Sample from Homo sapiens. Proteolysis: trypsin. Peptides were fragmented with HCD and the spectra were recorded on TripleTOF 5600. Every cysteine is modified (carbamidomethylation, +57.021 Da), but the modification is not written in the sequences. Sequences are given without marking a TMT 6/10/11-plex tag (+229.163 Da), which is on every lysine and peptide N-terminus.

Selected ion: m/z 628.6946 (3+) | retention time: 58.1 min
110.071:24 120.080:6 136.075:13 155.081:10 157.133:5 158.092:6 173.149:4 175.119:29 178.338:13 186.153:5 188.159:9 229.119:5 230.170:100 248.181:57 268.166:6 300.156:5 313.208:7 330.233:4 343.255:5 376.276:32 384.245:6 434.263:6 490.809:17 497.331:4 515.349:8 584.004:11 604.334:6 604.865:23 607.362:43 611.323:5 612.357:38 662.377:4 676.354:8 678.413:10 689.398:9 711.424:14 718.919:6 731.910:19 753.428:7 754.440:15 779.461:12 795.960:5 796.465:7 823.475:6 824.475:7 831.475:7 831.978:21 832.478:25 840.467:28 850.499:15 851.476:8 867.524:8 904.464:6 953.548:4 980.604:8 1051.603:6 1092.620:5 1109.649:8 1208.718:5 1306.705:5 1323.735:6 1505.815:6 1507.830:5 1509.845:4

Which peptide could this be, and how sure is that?
M(ox)ALDVEIATYRK - almost certain

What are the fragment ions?
m/z 230.170: tag ion
m/z 607.362: p-64^3+
m/z 612.357: b4-64
m/z 376.276: y1
m/z 840.467: b6-64
m/z 604.865: y8^2+
m/z 490.809: y6^2+
m/z 754.440: y11^2+
m/z 850.499: y5-17
m/z 711.424: b5-64
m/z 136.075: imm Y
m/z 779.461: y4-17
m/z 678.413: y3-17
m/z 867.524: y5
m/z 515.349: y2-17
m/z 1109.649: y7
m/z 676.354: b4
m/z 980.604: y6
m/z 384.245: b2-64
m/z 904.464: b6
m/z 434.263: y5^2+
m/z 1323.735: y9
m/z 718.919: y10^2+
m/z 1306.705: y9-17
m/z 1208.718: y8
m/z 300.156: int(ALD)
m/z 1092.620: y7-17
m/z 497.331: b3-64
m/z 662.377: y9^2+
m/z 953.548: b7-64

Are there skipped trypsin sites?
1, located after R11.